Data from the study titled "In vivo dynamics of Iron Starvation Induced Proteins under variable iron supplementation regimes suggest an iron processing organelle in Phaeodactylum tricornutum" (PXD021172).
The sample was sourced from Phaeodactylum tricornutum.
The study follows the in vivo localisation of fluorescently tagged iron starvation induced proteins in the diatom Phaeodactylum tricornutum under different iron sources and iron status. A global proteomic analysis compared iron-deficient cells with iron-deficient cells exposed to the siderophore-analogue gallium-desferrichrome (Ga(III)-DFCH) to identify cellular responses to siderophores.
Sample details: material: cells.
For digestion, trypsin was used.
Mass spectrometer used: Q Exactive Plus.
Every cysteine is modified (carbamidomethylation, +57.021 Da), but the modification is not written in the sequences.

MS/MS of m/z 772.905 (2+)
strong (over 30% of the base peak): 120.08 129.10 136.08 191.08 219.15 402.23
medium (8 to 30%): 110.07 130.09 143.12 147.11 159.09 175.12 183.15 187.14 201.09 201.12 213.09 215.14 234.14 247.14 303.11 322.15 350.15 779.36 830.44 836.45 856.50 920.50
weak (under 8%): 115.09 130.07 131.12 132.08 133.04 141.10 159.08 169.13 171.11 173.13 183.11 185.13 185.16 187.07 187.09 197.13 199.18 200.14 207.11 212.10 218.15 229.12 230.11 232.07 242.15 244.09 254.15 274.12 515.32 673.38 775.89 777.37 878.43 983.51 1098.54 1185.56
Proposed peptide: FVLSDFYSALPSAK - confident, 99%
PTMs: none
Bonds covered: 10 of 13
Observed mass: 1543.795 Da
Interpreted peaks: {"120.08": "immonium F", "129.10": "y1-H2O", "130.09": "y1-NH3", "136.08": "immonium Y", "147.11": "y1", "159.08": "internal SA", "185.13": "internal AL", "200.14": "y2-H2O", "201.12": "y2-NH3", "218.15": "y2", "219.15": "a2", "247.14": "b2", "402.23": "y4", "515.32": "y5", "673.38": "y7", "836.45": "y8", "983.51": "y9", "1098.54": "y10", "1185.56": "y11"}